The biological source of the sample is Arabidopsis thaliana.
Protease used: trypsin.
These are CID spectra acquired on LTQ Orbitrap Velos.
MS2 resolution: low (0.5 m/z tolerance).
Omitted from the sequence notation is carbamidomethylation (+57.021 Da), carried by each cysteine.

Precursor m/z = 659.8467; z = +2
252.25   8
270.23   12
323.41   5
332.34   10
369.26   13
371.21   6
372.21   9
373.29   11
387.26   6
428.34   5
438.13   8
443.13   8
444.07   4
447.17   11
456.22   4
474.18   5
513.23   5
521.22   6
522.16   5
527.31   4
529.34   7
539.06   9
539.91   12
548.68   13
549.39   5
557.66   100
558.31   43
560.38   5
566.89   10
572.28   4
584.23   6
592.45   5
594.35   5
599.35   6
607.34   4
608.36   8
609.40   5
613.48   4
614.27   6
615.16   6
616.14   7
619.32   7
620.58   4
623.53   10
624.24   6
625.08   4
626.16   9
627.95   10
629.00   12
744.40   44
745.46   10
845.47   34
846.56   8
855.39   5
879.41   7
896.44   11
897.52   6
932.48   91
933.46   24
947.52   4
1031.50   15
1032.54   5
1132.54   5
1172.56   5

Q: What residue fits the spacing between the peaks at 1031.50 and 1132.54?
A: They sit 101.04 apart, and that matches threonine (T) (residue mass 101.05).

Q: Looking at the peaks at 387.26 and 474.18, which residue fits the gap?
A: Spacing 86.92 -> serine (S), residue mass 87.03.

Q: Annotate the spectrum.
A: y_3 at 332.34; y_4 at 447.17; y_5 at 560.38; y_7 at 744.40; y_8 at 845.47; y_9 at 932.48; y_10 at 1031.50; y_11 at 1132.54; y_11(2+) at 566.89; b_4 at 387.26; b_5 at 474.18; b_12 at 1172.56; b_3-18 at 270.23; b_4-18 at 369.26; b_5-18 at 456.22; y_7 isotope at 745.46; y_8 isotope at 846.56; y_9 isotope at 933.46; y_10 isotope at 1032.54

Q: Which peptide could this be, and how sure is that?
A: VSTVSTSPIDGQK
Probability: 98%

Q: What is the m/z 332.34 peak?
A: The annotation at m/z 332.34 is y_3, which stands for the last 3 residues (GQK), charge 1+.

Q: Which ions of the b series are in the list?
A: b4, b5 and b12.